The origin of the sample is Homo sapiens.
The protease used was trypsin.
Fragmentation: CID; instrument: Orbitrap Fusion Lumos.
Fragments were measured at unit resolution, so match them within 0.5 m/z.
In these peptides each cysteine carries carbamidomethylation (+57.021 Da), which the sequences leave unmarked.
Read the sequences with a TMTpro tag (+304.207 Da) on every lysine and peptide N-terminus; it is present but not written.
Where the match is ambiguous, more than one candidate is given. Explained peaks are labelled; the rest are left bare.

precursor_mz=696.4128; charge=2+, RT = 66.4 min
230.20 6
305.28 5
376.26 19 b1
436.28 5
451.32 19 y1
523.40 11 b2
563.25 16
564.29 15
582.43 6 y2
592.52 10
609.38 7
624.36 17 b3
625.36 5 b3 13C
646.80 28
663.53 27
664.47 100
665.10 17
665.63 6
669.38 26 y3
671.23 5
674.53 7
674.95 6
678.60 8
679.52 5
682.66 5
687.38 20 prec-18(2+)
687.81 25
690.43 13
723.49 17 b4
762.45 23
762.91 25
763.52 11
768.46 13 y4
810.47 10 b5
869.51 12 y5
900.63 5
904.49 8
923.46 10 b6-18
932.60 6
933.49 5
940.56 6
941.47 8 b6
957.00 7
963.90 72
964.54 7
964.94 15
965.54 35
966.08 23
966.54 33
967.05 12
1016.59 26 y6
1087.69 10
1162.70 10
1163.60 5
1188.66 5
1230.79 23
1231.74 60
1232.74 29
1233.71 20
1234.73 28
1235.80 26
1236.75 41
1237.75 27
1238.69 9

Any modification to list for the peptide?
No, there is none to report.

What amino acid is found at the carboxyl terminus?
K = lysine.

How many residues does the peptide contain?
The peptide has 7 residues.

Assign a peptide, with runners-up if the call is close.
AFTVSMK
ID confidence: very strong

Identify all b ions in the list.
b1, b2, b3, b4, b5 and b6.

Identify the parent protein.
NPC intracellular cholesterol transporter 1 (NPC1, O15118), residues 1174 to 1180.